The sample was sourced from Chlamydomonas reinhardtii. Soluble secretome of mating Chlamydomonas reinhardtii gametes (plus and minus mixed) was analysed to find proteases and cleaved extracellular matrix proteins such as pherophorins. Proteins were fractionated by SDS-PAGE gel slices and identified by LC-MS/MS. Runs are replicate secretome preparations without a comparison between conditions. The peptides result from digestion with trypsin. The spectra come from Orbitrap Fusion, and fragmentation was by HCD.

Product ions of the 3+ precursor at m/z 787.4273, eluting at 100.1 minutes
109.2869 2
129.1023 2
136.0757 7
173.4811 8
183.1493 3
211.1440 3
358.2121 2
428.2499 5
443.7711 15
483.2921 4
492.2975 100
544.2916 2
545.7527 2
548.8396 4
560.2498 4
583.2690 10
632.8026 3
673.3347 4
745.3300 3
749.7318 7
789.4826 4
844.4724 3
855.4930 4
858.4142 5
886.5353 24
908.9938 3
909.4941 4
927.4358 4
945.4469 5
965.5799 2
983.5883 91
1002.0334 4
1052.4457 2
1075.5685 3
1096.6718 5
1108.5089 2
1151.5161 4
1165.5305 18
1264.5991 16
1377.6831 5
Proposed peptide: IPFWEGQSYGVIPPGTK(+42.05)INSK (0.70); PIFWEGQSYGVIPPGTK(+42.05)INSK (0.10); none of these (0.20)
Measured neutral mass: 2359.260 Da
Assignments, taking the likeliest candidate: [(492.30, "y9++"), (983.59, "y9"), (886.54, "y8"), (1165.53, "b10"), (1264.60, "b11"), (443.77, "y8++"), (136.08, "imm(Y)"), (749.73, "y20+++"), (1377.68, "b12"), (1096.67, "y10"), (858.41, "b7"), (945.45, "b8"), (789.48, "y7"), (927.44, "b8-H2O"), (673.33, "b5"), (560.25, "internal PFWE"), (548.84, "y10++"), (483.29, "y9-H2O++"), (1002.03, "y18++"), (909.49, "y17++ isotope"), (1075.57, "y19++"), (844.47, "y16++"), (183.15, "a2"), (745.33, "internal PFWEGQ"), (908.99, "y17++"), (211.14, "b2"), (1108.51, "b9"), (358.21, "b3"), (965.58, "y9-H2O"), (129.10, "y1-H2O"), (544.29, "b4")]